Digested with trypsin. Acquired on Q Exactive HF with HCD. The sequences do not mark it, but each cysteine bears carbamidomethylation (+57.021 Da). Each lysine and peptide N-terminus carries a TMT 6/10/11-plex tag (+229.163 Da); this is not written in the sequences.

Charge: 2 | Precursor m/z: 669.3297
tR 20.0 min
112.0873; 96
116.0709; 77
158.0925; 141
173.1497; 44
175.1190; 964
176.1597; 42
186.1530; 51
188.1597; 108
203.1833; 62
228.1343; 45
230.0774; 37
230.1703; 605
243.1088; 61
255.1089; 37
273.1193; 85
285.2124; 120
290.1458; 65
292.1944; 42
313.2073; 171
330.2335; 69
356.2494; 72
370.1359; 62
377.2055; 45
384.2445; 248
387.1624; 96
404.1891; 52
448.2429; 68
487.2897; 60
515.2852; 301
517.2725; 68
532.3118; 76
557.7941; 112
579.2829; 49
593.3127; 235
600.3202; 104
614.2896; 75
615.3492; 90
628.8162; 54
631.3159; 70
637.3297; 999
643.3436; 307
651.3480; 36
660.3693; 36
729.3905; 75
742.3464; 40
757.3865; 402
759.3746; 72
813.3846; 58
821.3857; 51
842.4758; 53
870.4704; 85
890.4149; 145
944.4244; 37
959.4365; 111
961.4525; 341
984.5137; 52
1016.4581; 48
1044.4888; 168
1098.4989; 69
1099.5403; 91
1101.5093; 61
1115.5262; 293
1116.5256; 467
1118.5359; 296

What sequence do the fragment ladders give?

The neutral mass of the precursor (m/z 669.3297, 2+) is 1336.645 Da.

From the C-terminus, the y series, with water plus one proton (19.018) as its origin:
y1 175.1190: +156.1012 = R
y2 290.1458: +115.0268 = D
y3 404.1891: +114.0433 = N
y4 517.2725: +113.0834 = L/I
y5 631.3159: +114.0434 = N
y6 759.3746: +128.0587 = Q
y7 890.4149: +131.0403 = M
y8 961.4525: +71.0376 = A
Remainder from the last y ion to MH+: 376.20 = M(+15.99) with the terminal +229.16

From the N-terminus, the b series, with one proton (1.007) as its origin:
b1 377.2055: +376.1982 = M(+15.99) with the terminal +229.16
b2 448.2429: +71.0374 = A
b3 579.2829: +131.0400 = M
b5 821.3857: +242.1028 = tentatively N + Q, order unknown

Spectrum assigned to M[Oxidation]AMQNLNDR (calc. 1336.643 Da). Caveat: nothing in these steps tells L from I.

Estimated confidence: secure
Identified fragments:
112.0873 R-NH3 immonium
158.0925 y1-NH3+
175.1190 y1+
230.1703 intact tag
273.1193 y2-NH3+
290.1458 y2+
377.2055 b1+
384.2445 b2-CH4SO+
387.1624 y3-NH3+
404.1891 y3+
448.2429 b2+
515.2852 b3-CH4SO+
517.2725 y4+
579.2829 b3+
614.2896 y5-NH3+
631.3159 y5+
637.3297 prec-CH4SO++
643.3436 b4-CH4SO+
742.3464 y6-NH3+
757.3865 b5-CH4SO+
759.3746 y6+
821.3857 b5+
870.4704 b6-CH4SO+
890.4149 y7+
944.4244 y8-NH3+
961.4525 y8+
984.5137 b7-CH4SO+
1099.5403 b8-CH4SO+